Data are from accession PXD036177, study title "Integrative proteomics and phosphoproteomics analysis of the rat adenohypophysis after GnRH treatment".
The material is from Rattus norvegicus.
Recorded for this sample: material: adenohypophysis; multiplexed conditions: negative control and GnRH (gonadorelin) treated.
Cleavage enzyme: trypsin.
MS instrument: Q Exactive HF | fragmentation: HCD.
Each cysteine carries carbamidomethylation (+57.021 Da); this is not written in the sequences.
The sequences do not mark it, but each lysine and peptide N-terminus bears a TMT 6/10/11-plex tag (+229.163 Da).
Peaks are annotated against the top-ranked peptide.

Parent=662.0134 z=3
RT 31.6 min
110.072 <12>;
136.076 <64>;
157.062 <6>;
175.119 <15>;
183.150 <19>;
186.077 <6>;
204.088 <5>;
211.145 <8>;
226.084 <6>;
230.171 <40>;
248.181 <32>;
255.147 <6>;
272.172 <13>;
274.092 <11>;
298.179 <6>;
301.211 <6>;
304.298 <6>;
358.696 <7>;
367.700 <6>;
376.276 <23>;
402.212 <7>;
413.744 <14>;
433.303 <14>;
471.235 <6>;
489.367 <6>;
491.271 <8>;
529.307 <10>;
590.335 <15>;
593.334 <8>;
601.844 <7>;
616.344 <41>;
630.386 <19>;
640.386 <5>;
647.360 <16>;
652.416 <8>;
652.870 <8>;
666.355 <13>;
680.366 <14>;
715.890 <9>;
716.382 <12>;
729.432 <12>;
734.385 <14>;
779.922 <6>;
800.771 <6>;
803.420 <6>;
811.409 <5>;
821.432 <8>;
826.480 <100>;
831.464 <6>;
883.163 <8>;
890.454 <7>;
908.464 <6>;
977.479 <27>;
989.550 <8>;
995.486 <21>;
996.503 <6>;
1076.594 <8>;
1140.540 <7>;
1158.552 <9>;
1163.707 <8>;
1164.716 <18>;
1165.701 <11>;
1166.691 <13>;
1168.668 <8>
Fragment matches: imm(Y) (136.076), y1 (175.119), int PI-28 (183.150), int PI (211.145), cleaved tag (230.171), y2-17 (255.147), y2 (272.172), int PIS (298.179), y8^2 (413.744), b3 (491.271), y5 (529.307), b4 (590.335), y6 (616.344), b5 (647.360), b6-18 (716.382), y7 (729.432), b6 (734.385), b7-18 (803.420), b7 (821.432), y8 (826.480), b8-18 (890.454), b8 (908.464), b9-18 (977.479), y9 (989.550), b9 (995.486), y10 (1076.594), b10-18 (1140.540), b10 (1158.552)
What it could be:
- SSSVGSSSSYPISSAVPR	very strong
Molecular formula: C81[13C]4H139N22[15N]O31
Precursor error: +3.6 ppm
Explained intensity: 60%
Protein: Plectin (Plec, P30427)
Protein's organism: Rattus norvegicus
Precursor neutral mass: 1983.018 Da